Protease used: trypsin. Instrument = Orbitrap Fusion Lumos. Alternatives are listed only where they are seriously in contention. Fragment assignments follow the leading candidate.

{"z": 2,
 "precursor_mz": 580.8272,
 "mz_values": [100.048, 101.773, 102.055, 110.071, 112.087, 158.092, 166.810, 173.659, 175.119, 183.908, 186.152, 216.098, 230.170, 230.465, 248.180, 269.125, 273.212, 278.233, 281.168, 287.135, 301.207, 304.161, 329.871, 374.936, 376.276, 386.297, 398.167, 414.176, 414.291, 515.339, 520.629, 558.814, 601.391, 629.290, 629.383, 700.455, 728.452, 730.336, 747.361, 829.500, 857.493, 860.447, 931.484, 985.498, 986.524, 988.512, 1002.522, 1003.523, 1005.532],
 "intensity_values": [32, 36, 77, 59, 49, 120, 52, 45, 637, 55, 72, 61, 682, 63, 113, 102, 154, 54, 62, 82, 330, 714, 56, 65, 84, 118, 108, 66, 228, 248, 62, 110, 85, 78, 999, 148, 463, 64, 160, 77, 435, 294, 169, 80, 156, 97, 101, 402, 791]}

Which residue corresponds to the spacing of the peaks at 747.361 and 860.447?
The interval measures 113.086 and matches leucine or isoleucine (L/I), residue mass 113.084.

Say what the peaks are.
Imm-E 102.055, Imm-R-NH3 112.087, y1-NH3 158.092, y1 175.119, int(TN) 216.098, cleaved tag 230.170, a1 273.212, y2-NH3 287.135, b1 301.207, y2 304.161, a2 386.297, b2 414.291, b3 515.339, a4 601.391, y5-NH3 629.290, b4 629.383, a5 700.455, b5 728.452, y6-NH3 730.336, y6 747.361, a6 829.500, b6 857.493, y7 860.447

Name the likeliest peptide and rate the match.
#1 (+229.16)-ALTNVEER | confident

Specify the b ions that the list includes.
b1, b2, b3, b4, b5 and b6.

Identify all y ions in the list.
y1, y2, y6 and y7.